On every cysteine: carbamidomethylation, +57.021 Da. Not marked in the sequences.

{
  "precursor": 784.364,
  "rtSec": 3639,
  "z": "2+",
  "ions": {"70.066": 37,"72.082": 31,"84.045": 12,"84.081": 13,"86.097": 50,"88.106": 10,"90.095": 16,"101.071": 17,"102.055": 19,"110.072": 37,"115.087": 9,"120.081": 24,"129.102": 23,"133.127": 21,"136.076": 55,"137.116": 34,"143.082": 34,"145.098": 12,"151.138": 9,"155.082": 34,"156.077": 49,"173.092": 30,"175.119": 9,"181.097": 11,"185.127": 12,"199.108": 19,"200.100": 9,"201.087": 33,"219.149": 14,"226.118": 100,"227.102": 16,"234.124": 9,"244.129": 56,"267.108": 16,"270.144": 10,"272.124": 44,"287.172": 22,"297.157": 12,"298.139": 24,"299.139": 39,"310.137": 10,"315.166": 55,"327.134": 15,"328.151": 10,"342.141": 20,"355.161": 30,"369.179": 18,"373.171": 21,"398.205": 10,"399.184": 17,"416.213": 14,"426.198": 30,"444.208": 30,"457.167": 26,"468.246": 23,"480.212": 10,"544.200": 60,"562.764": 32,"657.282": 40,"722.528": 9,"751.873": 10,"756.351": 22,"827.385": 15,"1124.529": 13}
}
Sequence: ATAAEPEAAVISN[Deamidated]GEH
Posterior probability: 0.99
Theoretical neutral mass: 1566.7162 Da; Backbone bonds with an ion: 11 of 15; Source protein: Hydroxymethylglutaryl-CoA synthase, cytoplasmic (HMGCS1, Q01581); Position in protein: 505-520; Species: Homo sapiens
Peak assignments:
imm. P: 70.066
imm. V: 72.082
imm. E-H2O: 84.045
imm. L/I: 86.097
imm. E: 102.055
imm. H: 110.072
int AA-CO: 115.087
int AA: 143.082
a2: 145.098
b2-H2O: 155.082
y1: 156.077
b2: 173.092
int EP-CO: 199.108
int AE: 201.087
b3-H2O: 226.118
int EP: 227.102
b3: 244.129
y2-H2O: 267.108
int AAE: 272.124
a4: 287.172
b4-H2O: 297.157
int AEP: 298.139
b4: 315.166
y3: 342.141
int AAEP: 369.179
int TAAE: 373.171
a5: 416.213
b5-H2O: 426.198
b5: 444.208
y4: 457.167
int PEAAV: 468.246
y5: 544.200
y11^2: 562.764
y6: 657.282
y7: 756.351
y8: 827.385
y11: 1124.529

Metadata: Sample origin: Homo sapiens. Conditions of this sample: strain: U2OS; material: cells; extract: cytosolic fraction; method: SILAC labelling, Q Exactive. Note that fragmentation was by HCD.